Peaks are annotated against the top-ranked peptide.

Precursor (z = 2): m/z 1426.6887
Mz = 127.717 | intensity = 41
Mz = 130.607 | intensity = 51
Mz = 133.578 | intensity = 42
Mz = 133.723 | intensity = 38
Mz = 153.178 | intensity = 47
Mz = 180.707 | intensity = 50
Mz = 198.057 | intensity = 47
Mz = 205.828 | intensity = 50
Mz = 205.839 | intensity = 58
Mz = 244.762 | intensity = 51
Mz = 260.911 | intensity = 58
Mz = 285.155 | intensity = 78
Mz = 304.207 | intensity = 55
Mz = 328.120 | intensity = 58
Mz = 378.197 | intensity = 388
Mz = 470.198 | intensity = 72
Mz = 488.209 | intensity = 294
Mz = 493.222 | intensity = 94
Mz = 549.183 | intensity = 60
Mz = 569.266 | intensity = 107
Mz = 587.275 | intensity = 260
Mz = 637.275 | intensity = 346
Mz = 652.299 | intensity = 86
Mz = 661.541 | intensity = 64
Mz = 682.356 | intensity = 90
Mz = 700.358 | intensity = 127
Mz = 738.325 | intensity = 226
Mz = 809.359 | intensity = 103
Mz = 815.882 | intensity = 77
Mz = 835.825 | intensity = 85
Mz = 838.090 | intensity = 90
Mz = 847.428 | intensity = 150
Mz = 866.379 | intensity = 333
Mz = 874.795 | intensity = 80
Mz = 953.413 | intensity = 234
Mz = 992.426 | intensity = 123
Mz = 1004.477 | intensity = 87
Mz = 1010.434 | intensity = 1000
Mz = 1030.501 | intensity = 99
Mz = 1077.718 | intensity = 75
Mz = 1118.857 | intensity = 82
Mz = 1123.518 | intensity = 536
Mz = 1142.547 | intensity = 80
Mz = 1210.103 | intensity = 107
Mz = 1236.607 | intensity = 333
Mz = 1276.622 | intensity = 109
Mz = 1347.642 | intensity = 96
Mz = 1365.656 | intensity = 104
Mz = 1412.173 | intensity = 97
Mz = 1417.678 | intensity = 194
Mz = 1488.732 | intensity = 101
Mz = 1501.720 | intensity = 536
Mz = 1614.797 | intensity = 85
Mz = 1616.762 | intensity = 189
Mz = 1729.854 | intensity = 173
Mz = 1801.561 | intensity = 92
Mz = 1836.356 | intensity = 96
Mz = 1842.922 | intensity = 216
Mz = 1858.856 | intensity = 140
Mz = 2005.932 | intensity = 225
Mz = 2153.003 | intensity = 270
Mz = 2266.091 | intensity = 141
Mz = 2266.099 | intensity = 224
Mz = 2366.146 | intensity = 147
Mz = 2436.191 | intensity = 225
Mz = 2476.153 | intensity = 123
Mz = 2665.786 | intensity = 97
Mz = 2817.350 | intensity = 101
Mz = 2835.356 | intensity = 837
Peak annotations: y4 = 378.20 | y5 = 493.22 | y7 = 637.28 | y8 = 738.33 | y9 = 809.36 | y10 = 866.38 | y11 = 953.41 | y12 = 1010.43 | y13 = 1123.52 | y14 = 1236.61 | y16 = 1501.72 | y17 = 1614.80 | y19 = 1858.86 | y20 = 2005.93 | y21 = 2153.00 | y22 = 2266.10 | y24 = 2436.19 | b5 = 488.21 | b6 = 587.28 | b7 = 700.36 | b8 = 847.43 | b14 = 1616.76 | b15 = 1729.85 | b16 = 1842.92 | y12-H2O = 992.43 | y15-NH3 = 1347.64 | b5-H2O = 470.20 | b6-H2O = 569.27 | b7-H2O = 682.36 | parent-H2O++ = 1417.68 | internal NAV = 285.16
Candidates: {"SSQNAVLFFDEIHQIIGSGATGSDSGSK": "secure, 99%"}
Mods: none; Chemical formula: C122H190N34O45; Cleavages seen: 18 of 27; Measured neutral mass: 2851.363 Da; Residues whose order the peaks leave open: S1-N4, D10-E11, H13-Q14, G22-S23, S25-K28

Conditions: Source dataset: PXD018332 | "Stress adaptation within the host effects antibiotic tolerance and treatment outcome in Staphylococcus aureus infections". The biological source of the sample is Staphylococcus aureus. Conditions of this sample: extract: insoluble protein fraction, trypsin digest. The protease used was trypsin. Spectra were acquired on Q Exactive.